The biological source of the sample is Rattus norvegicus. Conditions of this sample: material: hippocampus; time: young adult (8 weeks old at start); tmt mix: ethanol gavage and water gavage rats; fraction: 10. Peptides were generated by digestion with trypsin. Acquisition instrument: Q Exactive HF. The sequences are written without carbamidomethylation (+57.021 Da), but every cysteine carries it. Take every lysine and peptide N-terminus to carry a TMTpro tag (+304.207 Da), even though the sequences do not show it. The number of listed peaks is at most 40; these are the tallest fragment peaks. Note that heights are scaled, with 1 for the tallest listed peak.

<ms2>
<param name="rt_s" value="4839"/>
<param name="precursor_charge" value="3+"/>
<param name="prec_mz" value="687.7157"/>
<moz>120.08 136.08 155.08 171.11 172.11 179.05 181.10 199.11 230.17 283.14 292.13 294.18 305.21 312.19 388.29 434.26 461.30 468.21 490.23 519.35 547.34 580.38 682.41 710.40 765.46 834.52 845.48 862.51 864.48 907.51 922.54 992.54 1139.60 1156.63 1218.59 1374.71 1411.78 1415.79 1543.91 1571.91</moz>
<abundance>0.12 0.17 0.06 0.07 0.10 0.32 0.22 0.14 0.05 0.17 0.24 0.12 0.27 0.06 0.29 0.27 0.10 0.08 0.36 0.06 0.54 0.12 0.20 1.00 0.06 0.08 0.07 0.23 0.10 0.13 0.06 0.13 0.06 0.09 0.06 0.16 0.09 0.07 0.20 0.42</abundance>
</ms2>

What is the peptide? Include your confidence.
ELYPGQFKPTIC (99%)

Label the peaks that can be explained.
120.08	imm(F)
136.08	imm(Y)
155.08	internal-PG
171.11	internal-PT-CO
179.05	y1
181.10	internal-PT-H2O
199.11	internal-PT
283.14	internal-PGQ
292.13	y2
294.18	internal-PTI-H2O
305.21	whole tag
312.19	internal-PTI
434.26	b1
490.23	y4
519.35	a2
547.34	b2
580.38	internal-FK
682.41	a3
710.40	b3
765.46	internal-GQFK
862.51	internal-PGQFK
864.48	b5
922.54	y5
992.54	b6
1139.60	b7
1543.91	a8
1571.91	b8